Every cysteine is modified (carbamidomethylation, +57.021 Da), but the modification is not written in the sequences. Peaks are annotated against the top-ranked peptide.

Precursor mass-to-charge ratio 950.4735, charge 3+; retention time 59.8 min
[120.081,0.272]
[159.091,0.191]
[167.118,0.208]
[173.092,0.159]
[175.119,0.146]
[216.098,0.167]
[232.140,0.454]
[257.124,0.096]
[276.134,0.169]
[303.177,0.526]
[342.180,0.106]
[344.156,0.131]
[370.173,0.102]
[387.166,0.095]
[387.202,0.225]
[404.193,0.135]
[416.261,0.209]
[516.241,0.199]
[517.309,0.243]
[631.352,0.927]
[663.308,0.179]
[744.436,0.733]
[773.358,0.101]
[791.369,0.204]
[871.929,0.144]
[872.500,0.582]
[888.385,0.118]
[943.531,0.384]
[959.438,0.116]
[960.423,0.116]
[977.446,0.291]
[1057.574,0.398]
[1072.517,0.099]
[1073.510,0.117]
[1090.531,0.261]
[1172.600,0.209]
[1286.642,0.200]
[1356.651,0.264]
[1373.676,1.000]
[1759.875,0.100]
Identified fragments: none
Top hit: no peptide assigned
Measured neutral mass: 2848.399 Da

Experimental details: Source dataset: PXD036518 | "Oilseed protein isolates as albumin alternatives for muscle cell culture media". Conditions of this sample: organism: Brassica napus; material: rapeseed protein isolate; extract: alkaline extraction, acid precipitation, soluble at pH 7.2, ultrafiltration 3 kDa. Digestion of the proteins employed trypsin. The measurements used Orbitrap Exploris 480 as the mass spectrometer and HCD for fragmentation.